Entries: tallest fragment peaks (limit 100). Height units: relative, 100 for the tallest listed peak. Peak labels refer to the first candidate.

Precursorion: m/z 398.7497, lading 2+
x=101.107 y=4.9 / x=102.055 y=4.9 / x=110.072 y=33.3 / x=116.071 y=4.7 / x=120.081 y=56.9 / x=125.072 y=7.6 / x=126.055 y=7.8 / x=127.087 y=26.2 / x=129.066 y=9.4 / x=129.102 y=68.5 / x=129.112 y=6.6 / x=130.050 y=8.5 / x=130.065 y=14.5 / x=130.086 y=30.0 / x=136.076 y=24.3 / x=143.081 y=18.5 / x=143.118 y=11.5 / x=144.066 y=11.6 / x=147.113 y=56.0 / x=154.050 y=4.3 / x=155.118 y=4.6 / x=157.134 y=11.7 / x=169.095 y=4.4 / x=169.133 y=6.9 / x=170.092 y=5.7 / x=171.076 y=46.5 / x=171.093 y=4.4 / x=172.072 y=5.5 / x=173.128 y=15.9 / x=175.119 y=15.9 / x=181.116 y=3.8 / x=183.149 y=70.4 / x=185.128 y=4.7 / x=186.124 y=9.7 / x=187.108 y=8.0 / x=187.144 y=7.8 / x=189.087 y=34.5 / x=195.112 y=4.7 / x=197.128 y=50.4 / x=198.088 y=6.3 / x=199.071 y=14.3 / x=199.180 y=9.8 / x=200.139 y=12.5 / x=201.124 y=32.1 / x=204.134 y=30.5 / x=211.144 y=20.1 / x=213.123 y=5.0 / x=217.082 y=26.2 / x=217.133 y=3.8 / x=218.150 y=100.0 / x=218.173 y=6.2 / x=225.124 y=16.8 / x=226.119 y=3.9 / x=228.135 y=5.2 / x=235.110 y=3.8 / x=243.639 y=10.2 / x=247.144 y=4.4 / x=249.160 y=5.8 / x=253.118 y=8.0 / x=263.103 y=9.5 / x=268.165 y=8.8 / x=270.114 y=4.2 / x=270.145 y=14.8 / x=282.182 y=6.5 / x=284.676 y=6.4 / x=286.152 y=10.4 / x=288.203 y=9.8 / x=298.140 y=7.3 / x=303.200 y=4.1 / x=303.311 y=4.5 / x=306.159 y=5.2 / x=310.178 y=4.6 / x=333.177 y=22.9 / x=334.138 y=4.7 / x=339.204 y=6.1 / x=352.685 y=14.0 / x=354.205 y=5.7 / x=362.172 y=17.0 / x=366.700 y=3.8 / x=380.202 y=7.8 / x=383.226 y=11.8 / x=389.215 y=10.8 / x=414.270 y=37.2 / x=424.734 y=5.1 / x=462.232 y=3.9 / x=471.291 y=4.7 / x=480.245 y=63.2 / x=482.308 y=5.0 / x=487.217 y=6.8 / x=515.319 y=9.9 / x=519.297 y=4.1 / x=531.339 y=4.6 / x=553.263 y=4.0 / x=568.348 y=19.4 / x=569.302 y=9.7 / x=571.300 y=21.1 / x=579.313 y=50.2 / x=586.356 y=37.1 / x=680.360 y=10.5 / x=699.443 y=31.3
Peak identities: 147.113 = y1 +K, 204.134 = y2 +G, 414.270 = y4 +PI, 515.319 = y5 +T, 586.356 = y6 +A, 699.443 = y7 +L, 211.144 = b2 +PL, 282.182 = b3 +A, 383.226 = b4 +T, 129.102 = y1-H2O, 130.086 = y1-NH3, 186.124 = y2-H2O, 187.108 = y2-NH3, 249.160 = y5-H2O(2+), 568.348 = y6-H2O, 284.676 = y6-H2O(2+), 183.149 = a2, 268.165 = int. PIG, 270.145 = int. ATP, 101.107 = K immonium
First choice: PLATPIGK (very high)
Mods: none; Elemental formula: C37H65N9O10; Mass error: -0.7 ppm; Explained intensity: 31%; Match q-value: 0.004; Neutral mass: 795.485 Da; Specificity: one end was not made by the enzyme

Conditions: The digest was prepared with trypsin. MS/MS fragmentation: HCD.